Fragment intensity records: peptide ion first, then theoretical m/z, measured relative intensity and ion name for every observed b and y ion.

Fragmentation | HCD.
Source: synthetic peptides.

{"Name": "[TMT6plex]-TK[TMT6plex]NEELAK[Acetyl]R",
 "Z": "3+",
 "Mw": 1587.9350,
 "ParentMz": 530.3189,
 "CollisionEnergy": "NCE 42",
 "ions": [[175.1190,809,"y1"],[331.2179,90,"b1"],[344.7415,90,"b2++"],[345.2245,90,"y2"],[401.7630,90,"b3++"],[416.2616,100,"y3"],[466.2843,270,"b4++"],[529.3456,290,"y4"],[530.8056,999,"b5++"],[587.3476,529,"b6++"],[622.8661,350,"b7++"],[629.8694,110,"y8++"],[658.3882,180,"y5"],[707.9189,200,"b8++"],[787.4308,70,"y6"],[901.4738,120,"y7"],[1060.6039,70,"b5"]]}

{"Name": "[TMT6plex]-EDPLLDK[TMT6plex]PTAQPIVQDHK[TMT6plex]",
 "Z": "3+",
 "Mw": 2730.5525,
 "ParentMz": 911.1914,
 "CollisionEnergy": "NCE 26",
 "ions": [[474.2397,400,"b2"],[513.3347,400,"y2"],[833.9744,599,"b11++"],[912.4876,400,"b6"],[1065.6254,200,"y7"],[1110.1199,599,"b16++"],[1129.6672,999,"y16++"]]}

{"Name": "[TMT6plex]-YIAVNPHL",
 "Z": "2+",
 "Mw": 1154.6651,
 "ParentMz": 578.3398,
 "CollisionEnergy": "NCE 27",
 "ions": [[132.1019,40,"y1"],[269.1608,170,"y2"],[366.2136,509,"y3"],[480.2565,50,"y4"],[506.3176,70,"b2"],[512.7925,719,"b7++"],[577.3547,240,"b3"],[676.4232,320,"b4"],[763.4461,50,"y7"],[790.4661,999,"b5"],[887.5188,40,"b6"]]}

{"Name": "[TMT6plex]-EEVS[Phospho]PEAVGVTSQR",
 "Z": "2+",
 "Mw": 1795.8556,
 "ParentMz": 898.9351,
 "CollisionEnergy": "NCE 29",
 "ions": [[175.1190,320,"y1"],[303.1775,40,"y2"],[359.2128,460,"b1"],[390.2096,100,"y3"],[488.2554,569,"b2"],[491.2572,120,"y4"],[587.3238,340,"b3"],[647.3471,270,"y6"],[746.4155,160,"y7"],[754.3221,40,"b4"],[817.4526,280,"y8"],[980.4175,70,"b6"],[1043.5480,999,"y10"],[1051.4546,60,"b7"]]}

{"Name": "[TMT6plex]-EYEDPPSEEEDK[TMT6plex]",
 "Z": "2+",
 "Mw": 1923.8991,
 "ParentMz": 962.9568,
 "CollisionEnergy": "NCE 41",
 "ions": [[359.2128,549,"b1"],[376.2757,539,"y1"],[491.3027,130,"y2"],[522.2761,220,"b2"],[531.7613,10,"y7++"],[580.2877,30,"y8++"],[620.3453,100,"y3"],[651.3187,270,"b3"],[749.3879,100,"y4"],[766.3456,999,"b4"],[863.3984,30,"b5"],[878.4305,40,"y5"],[965.4625,80,"y6"],[1062.5153,170,"y7"],[1159.5680,350,"y8"]]}

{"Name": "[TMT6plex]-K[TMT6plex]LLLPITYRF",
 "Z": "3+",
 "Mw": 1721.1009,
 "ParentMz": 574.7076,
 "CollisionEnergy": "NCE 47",
 "ions": [[166.0863,40,"y1"],[294.2177,929,"b1++"],[322.1874,70,"y2"],[350.7597,979,"b2++"],[407.3018,999,"b3++"],[463.8438,799,"b4++"],[485.2507,70,"y3"],[512.3702,60,"b5++"],[568.9122,50,"b6++"],[586.2984,130,"y4"],[587.4281,260,"b1"],[699.3824,80,"y5"],[700.5121,130,"b2"],[796.4352,260,"y6"],[813.5963,120,"b3"],[909.5193,60,"y7"],[926.6803,60,"b4"],[1022.6033,40,"y8"],[1135.6874,50,"y9"]]}

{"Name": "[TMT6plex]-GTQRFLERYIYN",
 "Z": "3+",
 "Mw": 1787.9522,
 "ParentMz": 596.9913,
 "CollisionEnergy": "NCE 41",
 "ions": [[287.1917,130,"b1"],[296.1241,10,"y2"],[336.7032,80,"b4++"],[388.2393,340,"b2"],[466.7794,20,"b6++"],[516.2979,999,"b3"],[531.3007,609,"b7++"],[637.3380,50,"y9++"],[701.3673,40,"y10++"],[728.3726,460,"y5"],[751.8912,70,"y11++"],[857.4152,60,"y6"],[970.4993,40,"y7"],[1061.5941,10,"b7"],[1117.5676,30,"y8"]]}

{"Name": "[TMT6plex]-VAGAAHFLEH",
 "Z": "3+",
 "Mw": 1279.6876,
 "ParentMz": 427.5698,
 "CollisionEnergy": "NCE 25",
 "ions": [[156.0768,749,"y1"],[285.1194,90,"y2"],[329.2386,50,"b1"],[341.6690,529,"y5++"],[368.7188,819,"b6++"],[377.1876,90,"y6++"],[398.2034,180,"y3"],[442.2530,390,"b7++"],[457.2972,140,"b3"],[498.7950,280,"b8++"],[528.3343,480,"b4"],[545.2719,519,"y4"],[563.3163,649,"b9++"],[599.3714,999,"b5"],[682.3307,160,"y5"]]}

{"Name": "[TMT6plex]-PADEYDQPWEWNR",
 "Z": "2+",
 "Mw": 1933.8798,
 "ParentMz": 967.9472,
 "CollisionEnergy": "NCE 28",
 "ions": [[175.1190,222,"y1"],[398.2601,222,"b2"],[475.2412,222,"y3"],[513.2870,666,"b3"],[642.3297,111,"b4"],[887.4158,222,"y6"],[920.4199,999,"b6"],[1015.4744,666,"y7"],[1048.4785,222,"b7"],[1422.6073,111,"y10"]]}

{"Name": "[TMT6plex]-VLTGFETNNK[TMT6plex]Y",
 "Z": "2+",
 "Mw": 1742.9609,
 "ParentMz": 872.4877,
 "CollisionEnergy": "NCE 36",
 "ions": [[329.2386,999,"b1"],[442.3227,509,"b2"],[539.3391,240,"y2"],[543.3704,260,"b3"],[600.3918,240,"b4"],[653.3820,180,"y3"],[747.4603,180,"b5"],[767.4249,230,"y4"],[781.9507,140,"b10++"],[868.4726,280,"y5"],[876.5028,320,"b6"],[977.5505,130,"b7"],[997.5152,150,"y6"],[1091.5934,150,"b8"],[1144.5836,130,"y7"],[1201.6051,330,"y8"],[1302.6527,280,"y9"],[1415.7368,340,"y10"]]}

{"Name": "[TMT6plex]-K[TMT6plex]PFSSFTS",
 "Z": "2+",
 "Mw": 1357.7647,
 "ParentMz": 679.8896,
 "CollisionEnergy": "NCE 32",
 "ions": [[207.0975,100,"y2"],[354.1660,10,"y3"],[459.7943,240,"b4++"],[503.3103,639,"b5++"],[528.2300,20,"y5"],[576.8445,999,"b6++"],[587.4281,549,"b1"],[627.3683,989,"b7++"],[772.3512,250,"y7"],[831.5493,60,"b3"],[918.5813,60,"b4"],[1005.6133,150,"b5"],[1152.6818,90,"b6"]]}

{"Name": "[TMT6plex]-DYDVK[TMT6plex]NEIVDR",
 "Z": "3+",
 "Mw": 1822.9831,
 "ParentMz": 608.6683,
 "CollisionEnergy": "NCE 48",
 "ions": [[175.1190,999,"y1"],[290.1459,80,"y2"],[345.1971,350,"b1"],[389.2143,60,"y3"],[502.2984,110,"y4"],[508.2605,90,"b2"],[540.3105,120,"b5++"],[597.3320,100,"b6++"],[601.3588,60,"y8++"],[623.2874,509,"b3"],[631.3409,30,"y5"],[661.8533,60,"b7++"],[722.3558,90,"b4"],[740.4039,30,"y10++"],[745.3839,30,"y6"]]}